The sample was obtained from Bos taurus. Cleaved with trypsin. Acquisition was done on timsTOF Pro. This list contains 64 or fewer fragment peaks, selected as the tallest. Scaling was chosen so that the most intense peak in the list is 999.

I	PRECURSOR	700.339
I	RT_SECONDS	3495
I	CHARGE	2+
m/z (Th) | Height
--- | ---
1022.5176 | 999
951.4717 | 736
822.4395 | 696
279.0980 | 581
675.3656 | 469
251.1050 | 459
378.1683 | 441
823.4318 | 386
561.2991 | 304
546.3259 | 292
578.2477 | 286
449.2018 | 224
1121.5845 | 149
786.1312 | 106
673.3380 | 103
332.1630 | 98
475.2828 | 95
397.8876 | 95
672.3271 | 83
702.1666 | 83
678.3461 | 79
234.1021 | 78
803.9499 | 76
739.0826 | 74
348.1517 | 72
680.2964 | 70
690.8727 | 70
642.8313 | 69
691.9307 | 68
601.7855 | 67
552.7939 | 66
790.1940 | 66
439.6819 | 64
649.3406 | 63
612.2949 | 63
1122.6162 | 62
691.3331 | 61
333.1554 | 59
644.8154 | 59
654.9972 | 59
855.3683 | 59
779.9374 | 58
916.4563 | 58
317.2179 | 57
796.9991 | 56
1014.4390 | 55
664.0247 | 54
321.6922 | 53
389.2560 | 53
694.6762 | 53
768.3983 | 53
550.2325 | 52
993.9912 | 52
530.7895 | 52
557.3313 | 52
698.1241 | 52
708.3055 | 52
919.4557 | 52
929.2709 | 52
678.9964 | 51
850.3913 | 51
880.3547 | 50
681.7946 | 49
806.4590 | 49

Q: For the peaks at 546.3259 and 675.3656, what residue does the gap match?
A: Measured gap 129.0397 versus residue mass 129.0426: a match to glutamate (E).

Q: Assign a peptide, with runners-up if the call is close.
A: DYVAQ[+0.9840]FEASALGK
Confidence: near certain
Not ruled out: none in contention

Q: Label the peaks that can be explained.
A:
- a2, 251.1050
- b2, 279.0980
- y3, 317.2179
- b3, 378.1683
- b4, 449.2018
- y5, 475.2828
- y6, 546.3259
- y11^2, 561.2991
- b5, 578.2477
- y12^2, 642.8313
- y7, 675.3656
- p-H2O^2, 691.3331
- y8, 822.4395
- y9, 951.4717
- y10, 1022.5176
- y11, 1121.5845

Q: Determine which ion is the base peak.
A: The ion observed at m/z 1022.5176 is y10. It represents the last 10 residues (AQFEASALGK), charge 1+.

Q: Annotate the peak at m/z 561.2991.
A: The peak at m/z 561.2991 is assigned to y11^2, which represents the last 11 residues (VAQFEASALGK), charge 2+.